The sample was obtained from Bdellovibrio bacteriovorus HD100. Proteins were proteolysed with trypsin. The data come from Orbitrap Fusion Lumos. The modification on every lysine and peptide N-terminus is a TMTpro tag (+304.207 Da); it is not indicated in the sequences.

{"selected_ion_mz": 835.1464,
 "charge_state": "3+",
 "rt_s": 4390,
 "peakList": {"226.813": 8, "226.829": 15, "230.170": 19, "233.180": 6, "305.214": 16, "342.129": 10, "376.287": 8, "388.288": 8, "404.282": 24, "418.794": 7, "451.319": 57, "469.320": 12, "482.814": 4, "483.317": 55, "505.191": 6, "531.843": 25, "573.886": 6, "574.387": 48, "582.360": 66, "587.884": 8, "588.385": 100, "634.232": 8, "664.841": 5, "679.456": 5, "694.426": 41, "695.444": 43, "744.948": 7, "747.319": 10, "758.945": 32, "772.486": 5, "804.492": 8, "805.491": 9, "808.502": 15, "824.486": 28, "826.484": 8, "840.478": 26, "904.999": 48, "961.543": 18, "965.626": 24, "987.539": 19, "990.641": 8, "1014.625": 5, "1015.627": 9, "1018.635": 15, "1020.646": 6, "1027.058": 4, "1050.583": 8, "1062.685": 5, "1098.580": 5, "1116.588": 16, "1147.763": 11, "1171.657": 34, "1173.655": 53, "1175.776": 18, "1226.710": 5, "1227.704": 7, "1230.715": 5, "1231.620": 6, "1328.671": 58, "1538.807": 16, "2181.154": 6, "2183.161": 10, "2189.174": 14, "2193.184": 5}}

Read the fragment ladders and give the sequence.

The precursor ion at m/z 835.1464 carries charge 3+, so its neutral mass is 2502.417 Da.

Reading the y ions from the C-terminus, with water plus a proton (19.018) as the start:
y1 451.319: +432.301 = K(+304.21)
y2 582.360: +131.041 = M
y3 695.444: +113.084 = L/I
y4 824.486: +129.042 = E
y6 1116.588: +292.102 = tentatively E + Y, order unknown
y7 1231.620: +115.032 = D
y8 1328.671: +97.051 = P
y10 1538.807: +210.136 = tentatively L/I + P, order unknown
From the last y ion to the whole peptide (MH+): 964.62 = residues left unassigned

b series | from N-terminus | start H+ (1.007):
b1 404.282: +403.275 = V with the terminal +304.21
b3 965.626: +561.344 = tentatively E + K(+304.21), order unknown
b4 1062.685: +97.059 = P

b 1062.685 plus y 1328.671 differs from the neutral mass plus two protons by 113.08 = L/I

What the steps support is V(561.344 Da)PLPD(292.102 Da)ELMK; they leave the rest open. Each L may be isoleucine.

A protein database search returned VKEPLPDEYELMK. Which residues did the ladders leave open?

The gap of 561.344 is K(tmtpro)E, calculated 561.345.
The gap of 292.102 is EY, calculated 292.106.
Its calculated mass is 2502.423 Da, and the precursor gives 2502.417.

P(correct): 0.99
Peak identities:
305.214 tag ion
342.129 int PDE
376.287 a1
404.282 b1
418.794 b2++
451.319 y1
483.317 b3++
505.191 int PDEY
531.843 b4++
582.360 y2
588.385 b5++
634.232 int PDEYE
664.841 y8++
694.426 b7++
695.444 y3
747.319 int PDEYEL
758.945 b8++
772.486 int KEPL
824.486 y4
840.478 b9++
904.999 b10++
961.543 b11++
965.626 b3
1027.058 b12++
1050.583 y12++
1062.685 b4
1098.580 y6-H2O
1116.588 y6
1231.620 y7
1328.671 y8
1538.807 y10